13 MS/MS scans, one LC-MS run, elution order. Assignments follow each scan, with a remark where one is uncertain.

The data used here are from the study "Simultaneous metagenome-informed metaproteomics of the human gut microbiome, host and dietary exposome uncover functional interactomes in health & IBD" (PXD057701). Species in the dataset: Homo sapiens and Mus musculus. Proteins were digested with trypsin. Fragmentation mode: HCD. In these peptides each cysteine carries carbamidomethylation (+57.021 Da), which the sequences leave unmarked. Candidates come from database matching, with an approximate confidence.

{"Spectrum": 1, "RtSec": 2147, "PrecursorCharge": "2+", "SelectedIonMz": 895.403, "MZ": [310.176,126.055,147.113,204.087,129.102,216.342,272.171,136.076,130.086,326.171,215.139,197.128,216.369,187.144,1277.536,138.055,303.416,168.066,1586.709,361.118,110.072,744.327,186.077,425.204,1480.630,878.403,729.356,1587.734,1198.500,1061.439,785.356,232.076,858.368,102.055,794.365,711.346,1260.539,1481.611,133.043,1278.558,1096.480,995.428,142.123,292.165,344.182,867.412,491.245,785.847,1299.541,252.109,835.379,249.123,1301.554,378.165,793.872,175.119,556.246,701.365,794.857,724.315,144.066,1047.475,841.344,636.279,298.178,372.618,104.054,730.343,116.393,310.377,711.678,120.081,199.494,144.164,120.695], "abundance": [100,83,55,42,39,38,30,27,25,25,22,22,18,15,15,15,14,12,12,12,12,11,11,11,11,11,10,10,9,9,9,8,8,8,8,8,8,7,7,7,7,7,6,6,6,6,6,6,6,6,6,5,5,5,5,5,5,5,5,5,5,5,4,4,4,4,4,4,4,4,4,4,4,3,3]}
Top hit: LTEFTHN(hexnac)STMDYK (prob. 85%); else something unlisted (prob. 15%)
Modifications: an N-acetylhexosamine on N7
Calculated monoisotopic mass: 1788.7876 Da
Intensity explained: 48%
Precursor neutral mass: 1788.791 Da
Assigned peaks:
310.176,y2
147.113,y1
129.102,y1-18
136.076,imm Y
130.086,y1-17
326.171,b3-18
215.139,b2
197.128,b2-18
187.144,a2
110.072,imm H
744.327,y6
425.204,y3
1480.630,b11
729.356,b6
1198.500,y8
1061.439,y7
102.055,imm E
711.346,b6-18
292.165,y2-18
344.182,b3
491.245,b4
1299.541,y9
249.123,internal FT
378.165,internal TEF
556.246,y4
701.365,a6
104.054,imm M
120.081,imm F

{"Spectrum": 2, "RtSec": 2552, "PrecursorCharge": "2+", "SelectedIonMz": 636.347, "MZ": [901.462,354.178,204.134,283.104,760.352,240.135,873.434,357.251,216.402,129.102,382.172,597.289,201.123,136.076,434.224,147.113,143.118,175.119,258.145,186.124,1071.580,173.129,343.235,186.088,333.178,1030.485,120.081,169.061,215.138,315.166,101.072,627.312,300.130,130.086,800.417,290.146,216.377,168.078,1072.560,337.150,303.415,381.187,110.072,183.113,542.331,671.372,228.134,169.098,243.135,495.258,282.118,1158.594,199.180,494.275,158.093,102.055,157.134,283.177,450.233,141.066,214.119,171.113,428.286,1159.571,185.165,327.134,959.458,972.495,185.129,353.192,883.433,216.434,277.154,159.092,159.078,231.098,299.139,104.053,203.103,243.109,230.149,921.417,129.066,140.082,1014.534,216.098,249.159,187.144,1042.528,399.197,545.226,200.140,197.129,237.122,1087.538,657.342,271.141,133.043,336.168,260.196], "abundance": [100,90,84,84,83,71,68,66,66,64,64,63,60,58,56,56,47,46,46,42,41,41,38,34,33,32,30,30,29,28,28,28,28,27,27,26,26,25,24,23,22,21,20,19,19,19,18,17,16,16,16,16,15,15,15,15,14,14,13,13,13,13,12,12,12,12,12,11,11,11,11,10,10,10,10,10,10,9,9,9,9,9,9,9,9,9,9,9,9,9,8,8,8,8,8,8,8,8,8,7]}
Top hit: LSGITEENAPLK (prob. 99%)
Modifications: none
Calculated monoisotopic mass: 1270.6769 Da
Intensity explained: 28%
Precursor neutral mass: 1270.679 Da
Termini: one end was not made by the enzyme
Assigned peaks:
901.462,y8
240.135,b3-18
357.251,y3
129.102,y1-18
201.123,b2
147.113,y1
258.145,b3
1071.580,y10
173.129,a2
130.086,y1-17
800.417,y7
183.113,b2-18
542.331,y5
671.372,y6
1158.594,y11
102.055,imm E
428.286,y4
230.149,a3
1014.534,y9
260.196,y2

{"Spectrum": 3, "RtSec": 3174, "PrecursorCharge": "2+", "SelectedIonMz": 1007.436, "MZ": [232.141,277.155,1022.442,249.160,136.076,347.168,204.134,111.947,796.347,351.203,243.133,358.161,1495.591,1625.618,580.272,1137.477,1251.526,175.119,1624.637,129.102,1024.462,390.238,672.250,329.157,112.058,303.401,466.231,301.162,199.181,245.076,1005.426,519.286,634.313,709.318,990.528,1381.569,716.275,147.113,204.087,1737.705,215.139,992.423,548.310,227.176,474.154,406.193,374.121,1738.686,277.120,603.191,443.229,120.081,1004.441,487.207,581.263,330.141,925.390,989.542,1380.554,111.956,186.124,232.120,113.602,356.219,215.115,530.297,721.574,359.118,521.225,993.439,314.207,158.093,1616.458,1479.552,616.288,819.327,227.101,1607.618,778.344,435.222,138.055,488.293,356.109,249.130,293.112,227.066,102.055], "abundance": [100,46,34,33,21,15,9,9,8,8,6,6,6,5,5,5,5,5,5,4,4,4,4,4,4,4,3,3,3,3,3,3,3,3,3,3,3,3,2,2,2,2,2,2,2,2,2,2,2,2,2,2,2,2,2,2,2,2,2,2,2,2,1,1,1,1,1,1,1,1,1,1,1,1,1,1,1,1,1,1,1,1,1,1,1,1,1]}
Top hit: YECGPSLDVCAQDERSK (prob. 40%); else something unlisted (prob. 60%)
Precursor neutral mass: 2012.857 Da
Assigned peaks:
136.076,imm Y
1495.591,b13
1624.637,b14
129.102,y1-18
519.286,y4
634.313,y5
1381.569,b12 iso1
147.113,y1
1380.554,b12
993.439,y8
293.112,b2
102.055,imm E

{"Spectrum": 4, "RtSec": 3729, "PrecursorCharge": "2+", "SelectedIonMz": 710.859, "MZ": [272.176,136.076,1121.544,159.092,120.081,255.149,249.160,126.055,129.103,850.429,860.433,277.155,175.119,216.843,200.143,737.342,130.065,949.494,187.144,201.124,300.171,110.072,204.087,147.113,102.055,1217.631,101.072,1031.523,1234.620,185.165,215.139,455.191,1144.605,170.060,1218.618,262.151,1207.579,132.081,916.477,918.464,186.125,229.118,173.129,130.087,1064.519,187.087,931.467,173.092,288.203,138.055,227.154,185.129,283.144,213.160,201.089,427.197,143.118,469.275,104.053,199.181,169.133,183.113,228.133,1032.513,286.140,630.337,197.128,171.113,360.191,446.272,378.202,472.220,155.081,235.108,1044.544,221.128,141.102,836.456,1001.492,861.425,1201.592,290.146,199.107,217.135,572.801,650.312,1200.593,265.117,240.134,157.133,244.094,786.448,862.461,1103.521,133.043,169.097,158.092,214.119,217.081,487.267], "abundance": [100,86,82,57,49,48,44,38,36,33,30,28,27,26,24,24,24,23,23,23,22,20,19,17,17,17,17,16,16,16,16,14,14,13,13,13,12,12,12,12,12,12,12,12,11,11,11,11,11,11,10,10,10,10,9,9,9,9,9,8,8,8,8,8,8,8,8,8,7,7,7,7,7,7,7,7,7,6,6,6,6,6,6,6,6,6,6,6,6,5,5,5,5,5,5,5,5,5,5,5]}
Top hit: WLGDVLSN(hexnac)ASR (prob. 85%); else something unlisted (prob. 15%)
Modifications: an N-acetylhexosamine on N8
Calculated monoisotopic mass: 1419.6994 Da
Intensity explained: 27%
Precursor neutral mass: 1419.703 Da
Assigned peaks:
272.176,a2
1121.544,y9
159.092,imm W
850.429,y6
175.119,y1
737.342,y5
949.494,y7
300.171,b2
1234.620,y10
262.151,y2
1064.519,y8
286.140,internal LGD
472.220,b4
650.312,y4
158.092,y1-17

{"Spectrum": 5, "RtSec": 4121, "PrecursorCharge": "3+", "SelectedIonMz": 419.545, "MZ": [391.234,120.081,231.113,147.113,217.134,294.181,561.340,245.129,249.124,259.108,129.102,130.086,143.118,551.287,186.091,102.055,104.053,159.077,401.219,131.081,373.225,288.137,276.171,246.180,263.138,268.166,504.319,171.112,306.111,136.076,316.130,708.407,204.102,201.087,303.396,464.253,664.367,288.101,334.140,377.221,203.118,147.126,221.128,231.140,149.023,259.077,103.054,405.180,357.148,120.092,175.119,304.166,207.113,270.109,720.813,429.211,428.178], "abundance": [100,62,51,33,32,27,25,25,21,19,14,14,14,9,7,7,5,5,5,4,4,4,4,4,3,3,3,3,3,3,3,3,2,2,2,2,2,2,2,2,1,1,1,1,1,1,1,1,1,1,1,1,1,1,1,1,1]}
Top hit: SAEASFLSSMVK (prob. 99%)
Modifications: none
Calculated monoisotopic mass: 1255.6118 Da
Intensity explained: 31%
Precursor neutral mass: 1255.613 Da
Termini: one end was not made by the enzyme
Assigned peaks:
120.081,imm F
147.113,y1
129.102,y1-18
130.086,y1-17
551.287,y5
102.055,imm E
104.053,imm M
159.077,b2
131.081,a2
246.180,y2
306.111,internal SSM
464.253,y4
664.367,y6
288.101,internal SSM-18
377.221,y3
405.180,internal SSMV
270.109,b3-18
428.178,b5-18

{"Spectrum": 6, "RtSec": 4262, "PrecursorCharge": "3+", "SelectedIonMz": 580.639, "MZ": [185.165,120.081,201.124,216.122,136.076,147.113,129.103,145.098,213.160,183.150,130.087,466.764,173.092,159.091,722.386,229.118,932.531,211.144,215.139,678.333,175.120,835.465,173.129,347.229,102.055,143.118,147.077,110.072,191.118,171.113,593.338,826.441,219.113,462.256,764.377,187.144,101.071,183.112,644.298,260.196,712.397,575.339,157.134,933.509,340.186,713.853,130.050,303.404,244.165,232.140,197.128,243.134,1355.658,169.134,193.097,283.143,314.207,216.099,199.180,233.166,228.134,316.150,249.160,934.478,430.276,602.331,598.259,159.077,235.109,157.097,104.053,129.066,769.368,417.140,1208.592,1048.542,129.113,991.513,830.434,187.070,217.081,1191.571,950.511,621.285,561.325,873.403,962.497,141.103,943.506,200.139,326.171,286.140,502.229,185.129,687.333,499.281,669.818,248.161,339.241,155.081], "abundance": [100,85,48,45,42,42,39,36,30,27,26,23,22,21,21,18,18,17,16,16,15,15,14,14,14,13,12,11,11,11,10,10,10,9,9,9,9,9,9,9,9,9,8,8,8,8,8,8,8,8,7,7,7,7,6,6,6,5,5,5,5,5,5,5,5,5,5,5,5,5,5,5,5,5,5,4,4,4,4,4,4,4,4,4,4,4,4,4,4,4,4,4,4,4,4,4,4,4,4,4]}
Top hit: VITAFN(-nh3)DGLNHLDSLK (prob. 65%); else something unlisted (prob. 35%)
Precursor neutral mass: 1738.895 Da
Assigned peaks:
185.165,a2
120.081,imm F
147.113,y1
129.103,y1-18
213.160,b2
130.087,y1-17
678.333,y12^2
347.229,y3
110.072,imm H
826.441,y7
462.256,y4
764.377,y14^2
260.196,y2
712.397,y6
575.339,y5
713.853,y13^2
1355.658,y12
314.207,b3
316.150,internal LDS
417.140,internal FN(-nh3)DG
1208.592,y11
1191.571,y11-17
286.140,internal DGL
669.818,y12-17^2

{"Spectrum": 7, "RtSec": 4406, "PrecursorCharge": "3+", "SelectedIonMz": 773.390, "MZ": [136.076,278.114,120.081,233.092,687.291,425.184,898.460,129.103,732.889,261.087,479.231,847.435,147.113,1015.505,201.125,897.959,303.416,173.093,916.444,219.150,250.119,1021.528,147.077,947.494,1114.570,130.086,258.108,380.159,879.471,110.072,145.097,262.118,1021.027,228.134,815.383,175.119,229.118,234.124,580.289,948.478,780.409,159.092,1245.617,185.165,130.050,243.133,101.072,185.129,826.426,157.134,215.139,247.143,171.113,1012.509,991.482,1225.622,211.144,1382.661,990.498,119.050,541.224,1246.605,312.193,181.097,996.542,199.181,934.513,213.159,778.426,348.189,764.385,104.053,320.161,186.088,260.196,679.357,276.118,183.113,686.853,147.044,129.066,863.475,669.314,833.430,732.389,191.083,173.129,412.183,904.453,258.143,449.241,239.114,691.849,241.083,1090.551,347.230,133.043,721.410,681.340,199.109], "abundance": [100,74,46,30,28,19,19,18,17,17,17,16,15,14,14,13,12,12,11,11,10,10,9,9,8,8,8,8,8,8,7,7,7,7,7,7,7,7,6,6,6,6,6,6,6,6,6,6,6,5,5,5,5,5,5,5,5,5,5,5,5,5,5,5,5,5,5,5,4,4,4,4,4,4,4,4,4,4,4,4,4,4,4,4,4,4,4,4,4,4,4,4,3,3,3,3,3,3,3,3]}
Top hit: YNFVTPLTHMVVTKPEGQEQ (prob. 99%)
Modifications: none
Calculated monoisotopic mass: 2317.1413 Da
Intensity explained: 63%
Precursor neutral mass: 2317.148 Da
Termini: one end was not made by the enzyme
Assigned peaks:
136.076,imm Y
278.114,b2
120.081,imm F
687.291,y6
425.184,b3
898.460,y16^2 iso1
261.087,b2-17
847.435,y15^2
1015.505,y9
201.125,internal VT
897.959,y16^2
916.444,y8
219.150,internal FV-28
250.119,a2
1021.528,y18^2 iso1
147.077,y1
947.494,y17^2
1114.570,y10
258.108,y2-18
110.072,imm H
262.118,internal NF
1021.027,y18^2
815.383,y7
234.124,internal NF-28
580.289,internal PLTHM
1245.617,y11
130.050,y1-17
101.072,imm Q
215.139,internal LT
247.143,internal FV
171.113,internal TP-28
1012.509,y18-17^2
211.144,internal PL
1382.661,y12
541.224,internal PEGQE
312.193,internal TPL
181.097,internal TP-18
348.189,internal FVT
104.053,imm M
186.088,internal GQ
679.357,internal PLTHMV
276.118,y2
183.113,internal VT-18
129.066,y1-18
173.129,internal VT-28
412.183,internal PEGQ
239.114,internal TH
691.849,y12^2
199.109,internal TP

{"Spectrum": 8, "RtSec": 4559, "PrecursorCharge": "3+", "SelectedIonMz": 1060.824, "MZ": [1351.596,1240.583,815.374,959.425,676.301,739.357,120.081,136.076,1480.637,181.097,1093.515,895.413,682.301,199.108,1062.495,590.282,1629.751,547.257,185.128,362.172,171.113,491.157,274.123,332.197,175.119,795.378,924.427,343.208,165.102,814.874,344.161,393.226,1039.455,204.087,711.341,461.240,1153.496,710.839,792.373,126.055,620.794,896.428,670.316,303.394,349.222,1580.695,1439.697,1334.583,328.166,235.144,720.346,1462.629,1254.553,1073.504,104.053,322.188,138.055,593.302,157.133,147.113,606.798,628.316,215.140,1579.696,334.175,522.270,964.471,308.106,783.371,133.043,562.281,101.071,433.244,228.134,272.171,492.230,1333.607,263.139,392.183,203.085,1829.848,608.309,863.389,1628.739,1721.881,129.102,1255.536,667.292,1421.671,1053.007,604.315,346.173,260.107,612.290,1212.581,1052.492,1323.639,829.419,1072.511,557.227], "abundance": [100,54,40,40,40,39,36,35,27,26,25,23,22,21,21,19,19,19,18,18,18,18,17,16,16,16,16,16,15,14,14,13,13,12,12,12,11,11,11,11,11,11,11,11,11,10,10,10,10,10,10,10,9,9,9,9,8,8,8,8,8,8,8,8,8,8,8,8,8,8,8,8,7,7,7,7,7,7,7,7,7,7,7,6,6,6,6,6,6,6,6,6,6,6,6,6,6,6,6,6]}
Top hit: MAALSHQPQEFPTYVEPTNDEICEAFR (prob. 99%)
Modifications: only the fixed ones
Calculated monoisotopic mass: 3179.4328 Da
Intensity explained: 64%
Precursor neutral mass: 3179.450 Da
Termini: one end was not made by the enzyme
Assigned peaks:
1351.596,y11
1240.583,b11
676.301,y11^2
739.357,b7
120.081,imm F
136.076,imm Y
1480.637,y12
181.097,internal PT-18
1093.515,b10
682.301,y5
199.108,internal PT
1062.495,b19-18^2
590.282,internal PTYVE
547.257,b10^2
185.128,internal AL
362.172,internal PTY
171.113,internal PT-28
274.123,b3
175.119,y1
795.378,y6
924.427,y7
344.161,internal PTY-18
393.226,y3
1039.455,y8
711.341,b13-17^2
461.240,internal PTYV
1153.496,y9
710.839,b13-18^2
792.373,b14-18^2
620.794,b11^2
1580.695,y13 iso1
1334.583,y11-17
235.144,internal YV-28
1462.629,y12-18
1254.553,y10
104.053,imm M
322.188,y2
157.133,internal AL-28
1579.696,y13
522.270,y4
964.471,b9
133.043,imm C(cam)
101.071,imm Q
263.139,internal YV
392.183,internal YVE
203.085,b2
1829.848,b16
863.389,y14-17^2
667.292,y11-18^2
1421.671,b13-17
612.290,b11-17^2
1212.581,a11

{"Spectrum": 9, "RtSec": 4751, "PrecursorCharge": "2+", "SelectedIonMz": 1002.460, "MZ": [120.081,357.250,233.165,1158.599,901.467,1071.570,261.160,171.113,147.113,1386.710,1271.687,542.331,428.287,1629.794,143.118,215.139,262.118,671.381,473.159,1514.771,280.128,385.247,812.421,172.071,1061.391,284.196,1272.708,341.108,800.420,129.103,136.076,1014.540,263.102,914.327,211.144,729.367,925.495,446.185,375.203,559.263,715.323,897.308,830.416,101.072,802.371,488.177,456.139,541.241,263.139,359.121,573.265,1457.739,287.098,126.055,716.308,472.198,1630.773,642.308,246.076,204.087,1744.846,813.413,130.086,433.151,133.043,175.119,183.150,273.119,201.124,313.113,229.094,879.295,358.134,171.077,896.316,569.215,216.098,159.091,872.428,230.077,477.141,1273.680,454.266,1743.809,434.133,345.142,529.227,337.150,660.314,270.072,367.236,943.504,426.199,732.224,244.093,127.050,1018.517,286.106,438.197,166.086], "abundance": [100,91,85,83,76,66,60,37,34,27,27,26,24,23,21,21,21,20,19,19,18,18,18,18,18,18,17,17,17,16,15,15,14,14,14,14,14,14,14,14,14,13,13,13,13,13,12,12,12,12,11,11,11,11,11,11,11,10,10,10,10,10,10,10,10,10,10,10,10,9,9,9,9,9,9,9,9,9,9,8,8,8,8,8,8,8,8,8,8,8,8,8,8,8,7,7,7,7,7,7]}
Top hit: AVLTSQETLFGGSDCTGNF (prob. 99%)
Modifications: only the fixed ones
Calculated monoisotopic mass: 2002.8942 Da
Intensity explained: 33%
Precursor neutral mass: 2002.905 Da
Termini: one end was not made by the enzyme
Assigned peaks:
120.081,imm F
357.250,a4
171.113,b2
143.118,a2
262.118,y2-18
280.128,y2
385.247,b4
812.421,b8-18
1061.391,y10
284.196,b3
263.102,y2-17
914.327,y9
729.367,b7
925.495,b9-18
446.185,internal TSQE
375.203,internal LFGG
897.308,y9-17
830.416,b8
101.072,imm Q
433.151,internal CTGN
133.043,imm C(cam)
273.119,internal TGN
896.316,y9-18
454.266,b5-18
434.133,internal DCTG
345.142,internal SQE
337.150,y3
367.236,b4-18
943.504,b9
438.197,y4
166.086,y1

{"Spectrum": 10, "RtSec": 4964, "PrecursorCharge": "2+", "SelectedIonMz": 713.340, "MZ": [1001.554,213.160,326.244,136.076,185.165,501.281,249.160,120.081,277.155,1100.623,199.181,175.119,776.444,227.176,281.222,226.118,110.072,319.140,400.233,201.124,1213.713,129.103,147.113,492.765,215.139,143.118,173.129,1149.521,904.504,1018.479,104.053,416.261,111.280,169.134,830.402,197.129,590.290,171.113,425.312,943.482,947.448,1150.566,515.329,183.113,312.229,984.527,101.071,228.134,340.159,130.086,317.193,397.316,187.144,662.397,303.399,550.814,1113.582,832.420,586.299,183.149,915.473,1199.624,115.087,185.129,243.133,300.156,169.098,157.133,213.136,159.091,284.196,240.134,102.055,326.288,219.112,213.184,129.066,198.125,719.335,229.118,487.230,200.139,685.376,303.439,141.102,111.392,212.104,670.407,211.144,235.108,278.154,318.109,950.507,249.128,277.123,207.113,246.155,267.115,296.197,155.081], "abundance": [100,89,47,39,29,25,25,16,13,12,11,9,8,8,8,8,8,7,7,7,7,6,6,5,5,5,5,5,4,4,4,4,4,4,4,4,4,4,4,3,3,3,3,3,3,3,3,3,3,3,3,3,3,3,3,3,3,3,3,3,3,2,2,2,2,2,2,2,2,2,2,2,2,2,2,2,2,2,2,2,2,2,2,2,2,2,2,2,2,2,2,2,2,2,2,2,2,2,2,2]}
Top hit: IYMADLESALHY (prob. 90%)
Modifications: none
Calculated monoisotopic mass: 1424.6646 Da
Intensity explained: 17%
Precursor neutral mass: 1424.665 Da
Termini: one end was not made by the enzyme
Assigned peaks:
136.076,imm Y
249.160,a2
277.155,b2
110.072,imm H
319.140,y2
1149.521,y10
1018.479,y9
104.053,imm M
590.290,y5
947.448,y8
832.420,y7
102.055,imm E
719.335,y6

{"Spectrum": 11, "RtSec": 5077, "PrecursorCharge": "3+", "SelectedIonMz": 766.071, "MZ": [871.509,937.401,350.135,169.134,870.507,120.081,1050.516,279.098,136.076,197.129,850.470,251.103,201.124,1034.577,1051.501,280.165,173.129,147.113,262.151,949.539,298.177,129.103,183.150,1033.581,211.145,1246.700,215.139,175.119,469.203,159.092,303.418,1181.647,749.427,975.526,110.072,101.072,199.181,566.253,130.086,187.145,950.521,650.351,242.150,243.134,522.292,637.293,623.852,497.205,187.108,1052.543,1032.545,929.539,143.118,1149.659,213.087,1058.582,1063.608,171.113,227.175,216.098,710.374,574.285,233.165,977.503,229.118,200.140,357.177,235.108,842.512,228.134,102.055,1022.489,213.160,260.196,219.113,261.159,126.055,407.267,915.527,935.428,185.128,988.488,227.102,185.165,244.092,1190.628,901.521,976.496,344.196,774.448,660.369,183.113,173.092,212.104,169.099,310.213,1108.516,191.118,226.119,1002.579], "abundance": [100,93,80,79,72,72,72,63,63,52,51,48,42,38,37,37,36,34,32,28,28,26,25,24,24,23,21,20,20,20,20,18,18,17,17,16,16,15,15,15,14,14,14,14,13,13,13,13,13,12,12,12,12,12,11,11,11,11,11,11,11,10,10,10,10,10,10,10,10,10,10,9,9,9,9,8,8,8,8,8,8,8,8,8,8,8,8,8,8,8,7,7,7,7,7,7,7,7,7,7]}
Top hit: LEAHDAQGDIPVTVTVQDFLK (prob. 99%)
Modifications: none
Calculated monoisotopic mass: 2295.1747 Da
Intensity explained: 30%
Precursor neutral mass: 2295.191 Da
Termini: one end was not made by the enzyme
Assigned peaks:
937.401,b9
120.081,imm F
850.470,y7
280.165,internal PVT-18
147.113,y1
949.539,y8
298.177,internal PVT
129.103,y1-18
1246.700,y11
215.139,a2
469.203,b9^2
749.427,y6
110.072,imm H
101.072,imm Q
566.253,b5
130.086,y1-17
650.351,y5
243.134,b2
522.292,y4
637.293,b6
623.852,y11^2
1149.659,y10
102.055,imm E
260.196,y2
407.267,y3
310.213,internal IPV
226.119,b4^2

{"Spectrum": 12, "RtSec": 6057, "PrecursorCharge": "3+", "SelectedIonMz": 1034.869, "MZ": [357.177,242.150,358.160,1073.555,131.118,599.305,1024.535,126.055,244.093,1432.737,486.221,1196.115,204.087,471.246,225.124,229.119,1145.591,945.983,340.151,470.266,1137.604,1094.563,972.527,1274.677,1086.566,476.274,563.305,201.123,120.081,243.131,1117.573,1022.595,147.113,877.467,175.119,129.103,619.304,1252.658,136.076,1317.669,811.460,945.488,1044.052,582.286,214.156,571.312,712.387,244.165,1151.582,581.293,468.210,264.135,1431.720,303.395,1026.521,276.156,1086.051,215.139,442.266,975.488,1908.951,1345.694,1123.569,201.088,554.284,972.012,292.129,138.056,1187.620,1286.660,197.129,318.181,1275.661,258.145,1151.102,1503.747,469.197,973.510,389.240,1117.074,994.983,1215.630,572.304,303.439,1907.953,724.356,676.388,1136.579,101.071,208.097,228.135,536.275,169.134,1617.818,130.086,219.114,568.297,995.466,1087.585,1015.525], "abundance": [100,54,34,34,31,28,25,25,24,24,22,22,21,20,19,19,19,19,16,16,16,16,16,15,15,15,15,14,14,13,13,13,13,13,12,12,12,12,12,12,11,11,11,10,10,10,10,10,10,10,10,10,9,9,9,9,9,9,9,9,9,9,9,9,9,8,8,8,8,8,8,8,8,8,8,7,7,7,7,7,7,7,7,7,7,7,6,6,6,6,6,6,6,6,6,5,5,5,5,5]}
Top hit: LQDLEITGSPVSN(hexnac)LSAHIFSNLSSLEK (prob. 70%); else LQDLEITGSPVS(hexnac)NLSAHIFSNLSSLEK (prob. 15%); else something unlisted (prob. 15%)
Precursor neutral mass: 3101.585 Da
Assigned peaks for the first candidate:
357.177,b3
242.150,b2
358.160,internal DLE
1073.555,y18^2
599.305,b5
1024.535,y9
244.093,internal QD
1432.737,y13
486.221,internal QDLE
1196.115,y21^2
471.246,internal DLEI
225.124,b2-17
229.119,internal DL
1145.591,y20^2
340.151,b3-17
470.266,b4
1137.604,y10
1274.677,y11
476.274,y4
563.305,y5
201.123,internal LS
120.081,imm F
1117.573,y19^2 iso1
147.113,y1
877.467,y8
129.103,y1-18
1252.658,y22^2
582.286,b5-17
214.156,a2
571.312,a5
712.387,b6
581.293,b5-18
276.156,y2
215.139,internal IT
442.266,a4
975.488,y16^2
197.129,internal PV
258.145,y2-18
389.240,y3
1117.074,y19^2
676.388,y6
1136.579,b11-17
101.071,imm Q
228.135,internal NL
169.134,internal PV-28
130.086,y1-17

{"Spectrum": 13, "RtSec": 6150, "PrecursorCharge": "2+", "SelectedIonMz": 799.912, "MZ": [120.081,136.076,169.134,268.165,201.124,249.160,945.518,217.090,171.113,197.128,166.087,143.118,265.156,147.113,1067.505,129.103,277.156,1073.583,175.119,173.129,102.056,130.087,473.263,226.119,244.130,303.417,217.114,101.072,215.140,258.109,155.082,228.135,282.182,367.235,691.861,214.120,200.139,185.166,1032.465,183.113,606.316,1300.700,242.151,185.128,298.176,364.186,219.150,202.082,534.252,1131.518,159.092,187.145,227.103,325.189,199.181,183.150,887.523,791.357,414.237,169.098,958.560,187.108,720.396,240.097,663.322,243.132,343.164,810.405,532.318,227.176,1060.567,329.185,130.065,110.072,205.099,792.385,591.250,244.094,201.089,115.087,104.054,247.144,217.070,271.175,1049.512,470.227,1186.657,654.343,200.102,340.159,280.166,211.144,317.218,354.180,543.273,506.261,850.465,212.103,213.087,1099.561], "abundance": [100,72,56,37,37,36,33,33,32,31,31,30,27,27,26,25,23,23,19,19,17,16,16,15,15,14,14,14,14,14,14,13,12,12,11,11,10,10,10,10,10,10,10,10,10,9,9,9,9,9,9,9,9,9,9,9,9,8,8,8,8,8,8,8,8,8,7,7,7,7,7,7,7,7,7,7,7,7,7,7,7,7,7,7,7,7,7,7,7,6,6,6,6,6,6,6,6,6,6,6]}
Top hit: YISLEGFEQPVAVF (prob. 95%)
Modifications: none
Calculated monoisotopic mass: 1597.8028 Da
Intensity explained: 32%
Precursor neutral mass: 1597.809 Da
Termini: one end was not made by the enzyme
Assigned peaks:
120.081,imm F
136.076,imm Y
268.165,internal PVA
249.160,a2
166.087,y1
265.156,y2
1067.505,b9
277.156,b2
102.056,imm E
101.072,imm Q
367.235,internal PVAV
606.316,b5
364.186,b3
325.189,internal QPV
810.405,b7
532.318,y5
792.385,b7-18
247.144,y2-18
1049.512,b9-18